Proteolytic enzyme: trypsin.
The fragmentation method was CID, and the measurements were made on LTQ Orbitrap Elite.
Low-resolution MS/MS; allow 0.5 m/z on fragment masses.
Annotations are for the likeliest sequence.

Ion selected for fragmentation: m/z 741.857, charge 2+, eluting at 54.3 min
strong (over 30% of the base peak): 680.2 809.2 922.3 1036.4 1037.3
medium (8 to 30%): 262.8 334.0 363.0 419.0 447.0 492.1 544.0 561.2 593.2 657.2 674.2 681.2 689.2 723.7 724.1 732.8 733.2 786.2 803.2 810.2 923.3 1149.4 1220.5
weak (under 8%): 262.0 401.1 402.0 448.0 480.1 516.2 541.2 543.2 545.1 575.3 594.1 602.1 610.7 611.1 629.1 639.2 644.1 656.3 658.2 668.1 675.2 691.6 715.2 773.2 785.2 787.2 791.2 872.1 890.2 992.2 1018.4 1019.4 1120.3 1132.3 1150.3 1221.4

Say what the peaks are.
y2 +SR (262.0) | y3 +T (363.0) | y4 +E (492.1) | y5 +T (593.2) | y6 +S (680.2) | y7 +E (809.2) | y8 +L (922.3) | y9 +N (1036.4) | y10 +I (1149.4) | y11 +A (1220.5) | y11 2+ (610.7) | b2 +FD (262.8) | b3 +A (334.0) | b4 +I (447.0) | b5 +N (561.2) | b6 +L (674.2) | b7 +E (803.2) | b8 +S (890.2) | b10 +TE (1120.3) | b11 +T (1221.4) | y7-H2O (791.2) | y9-H2O (1018.4) | b5-H2O (543.2) | b5-NH3 (544.0) | b6-H2O (656.3) | b6-NH3 (657.2) | b7-H2O (785.2) | b7-NH3 (786.2) | a4 (419.0) | precursor-H2O 2+ (732.8) | b5-NH3 iso1 (545.1) | y5 iso1 (594.1) | b6-NH3 iso1 (658.2) | b6 iso1 (675.2) | y6 iso1 (681.2) | b7-NH3 iso1 (787.2) | y7 iso1 (810.2) | y8 iso1 (923.3) | y9 iso1 (1037.3) | y10 iso1 (1150.3)

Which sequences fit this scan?
FDAINLESTETSR (prob. 99%)